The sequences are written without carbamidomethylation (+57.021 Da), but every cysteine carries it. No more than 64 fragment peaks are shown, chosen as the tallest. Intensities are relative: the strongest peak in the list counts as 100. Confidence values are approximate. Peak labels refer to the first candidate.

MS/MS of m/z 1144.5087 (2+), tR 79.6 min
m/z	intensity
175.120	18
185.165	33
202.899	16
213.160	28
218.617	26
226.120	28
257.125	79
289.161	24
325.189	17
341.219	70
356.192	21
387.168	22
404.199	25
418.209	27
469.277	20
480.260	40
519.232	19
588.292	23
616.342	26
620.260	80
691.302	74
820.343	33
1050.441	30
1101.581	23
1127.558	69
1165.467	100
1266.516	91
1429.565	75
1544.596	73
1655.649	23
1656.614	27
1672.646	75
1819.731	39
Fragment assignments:
175.120,y1
289.161,y2
418.209,y3
620.260,y5
691.302,y6
820.343,y7
1050.441,y9
1165.467,y10
1266.516,y11
1429.565,y12
1544.596,y13
1672.646,y14
1819.731,y15
213.160,b2
341.219,b3
469.277,b4
616.342,b5
1655.649,y14-NH3
185.165,a2
257.125,int QQ
356.192,int VQQ
Likeliest peptide: IVQQFQDYTDTEEASDENR
P(correct): 0.99
Alternatives: none close
PTMs: none | Elemental formula: C95H142N26O40 | Calculated mass: 2286.9877 Da | Mass error: +6.6 ppm | Share of listed intensity explained: 76% | Bonds covered: 15 of 18 | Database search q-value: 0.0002 | Species: Nematostella vectensis

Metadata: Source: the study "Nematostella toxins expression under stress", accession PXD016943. Derived from Nematostella vectensis. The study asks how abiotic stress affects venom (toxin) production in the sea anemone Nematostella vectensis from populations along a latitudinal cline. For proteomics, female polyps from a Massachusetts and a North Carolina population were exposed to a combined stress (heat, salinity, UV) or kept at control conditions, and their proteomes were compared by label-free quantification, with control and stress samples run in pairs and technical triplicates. Conditions of this sample: material: whole polyps (3 females pooled); strain: North Carolina population; treatment: control (20 °C, normal conditions). The peptides come from proteins digested with trypsin. Run on Q Exactive, fragmented with HCD.